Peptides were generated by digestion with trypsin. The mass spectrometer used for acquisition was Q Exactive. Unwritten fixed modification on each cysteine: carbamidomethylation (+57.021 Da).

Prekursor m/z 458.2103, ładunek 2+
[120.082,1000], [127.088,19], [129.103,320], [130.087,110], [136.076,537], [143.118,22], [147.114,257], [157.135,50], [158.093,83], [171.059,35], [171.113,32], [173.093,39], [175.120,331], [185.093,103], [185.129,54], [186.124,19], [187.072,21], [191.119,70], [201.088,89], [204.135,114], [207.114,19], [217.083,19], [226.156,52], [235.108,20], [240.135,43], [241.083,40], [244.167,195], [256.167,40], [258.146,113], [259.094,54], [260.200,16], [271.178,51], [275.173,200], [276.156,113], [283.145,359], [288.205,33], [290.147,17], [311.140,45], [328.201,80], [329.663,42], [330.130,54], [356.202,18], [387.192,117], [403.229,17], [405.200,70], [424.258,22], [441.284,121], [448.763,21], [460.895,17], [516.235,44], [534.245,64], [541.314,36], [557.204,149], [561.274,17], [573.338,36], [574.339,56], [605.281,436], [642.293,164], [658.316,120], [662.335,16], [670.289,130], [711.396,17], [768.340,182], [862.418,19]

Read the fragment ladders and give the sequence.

Precursor m/z 458.2103, charge 2+, neutral mass 914.406 Da.

Take water plus a proton (19.018) as the start and read the y series from the C-terminus:
y1 147.114: +128.096 = K
y2 276.156: +129.042 = E
y3 405.200: +129.044 = E
y4 534.245: +129.045 = E
y5 605.281: +71.036 = A
y6 768.340: +163.059 = Y
From: last y ion; to: whole peptide (MH+); difference: 147.07 = F

The peptide FYAEEEK is the match, with a theoretical mass of 914.402 Da.

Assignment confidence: very strong, 99%
Matched peaks: {"imm F": 120.082, "imm Y": 136.076, "y5": 605.281, "a2": 283.145, "y1-H2O": 129.103, "y1": 147.114, "y6": 768.340, "y3-H2O": 387.192, "y2-H2O": 258.146, "y2": 276.156, "y1-NH3": 130.087, "int(AE)": 201.088, "y3": 405.200, "y4": 534.245, "int(AEE)": 330.130, "int(EE)": 259.094, "b2": 311.140, "y4-H2O": 516.235, "int(EE-H2O)": 241.083, "int(AE-CO)": 173.093, "int(YA)": 235.108, "int(YA-CO)": 207.114}